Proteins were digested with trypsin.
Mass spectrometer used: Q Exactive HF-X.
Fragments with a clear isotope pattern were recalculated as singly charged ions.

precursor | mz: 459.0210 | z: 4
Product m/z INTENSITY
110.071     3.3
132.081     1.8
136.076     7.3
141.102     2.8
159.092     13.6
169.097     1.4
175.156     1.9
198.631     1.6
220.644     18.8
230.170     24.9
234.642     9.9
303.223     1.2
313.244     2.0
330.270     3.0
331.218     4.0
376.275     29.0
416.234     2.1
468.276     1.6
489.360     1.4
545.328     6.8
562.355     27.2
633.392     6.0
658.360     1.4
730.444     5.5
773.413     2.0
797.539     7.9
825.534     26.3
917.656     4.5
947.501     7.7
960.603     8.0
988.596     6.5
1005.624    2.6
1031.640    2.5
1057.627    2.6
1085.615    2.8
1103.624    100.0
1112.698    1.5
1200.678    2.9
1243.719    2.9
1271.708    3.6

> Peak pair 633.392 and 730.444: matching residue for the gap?
Gap 97.052: proline (P), residue mass 97.053.

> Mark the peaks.
376.275 -> y1, 562.355 -> y2, 633.392 -> y3, 730.444 -> y4, 331.218 -> b1, 468.276 -> b2, 234.642 -> b2^2, 825.534 -> b3, 988.596 -> b4, 1103.624 -> b5, 1200.678 -> b6, 1271.708 -> b7, 545.328 -> y2-NH3, 1085.615 -> b5-H2O, 303.223 -> a1, 797.539 -> a3, 960.603 -> a4, 1243.719 -> a7, 141.102 -> internal-PA-CO, 169.097 -> internal-PA, 773.413 -> internal-HK[+229.1629]YD, 110.071 -> immonium H, 136.076 -> immonium Y, 159.092 -> immonium W, 230.170 -> tag ion

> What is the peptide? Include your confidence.
[+229.1629]-THK[+229.1629]YDPAWK[+229.1629] (very strong)

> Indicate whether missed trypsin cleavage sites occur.
Total missed: 1 (after K3).

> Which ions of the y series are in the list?
y1, y2, y3 and y4.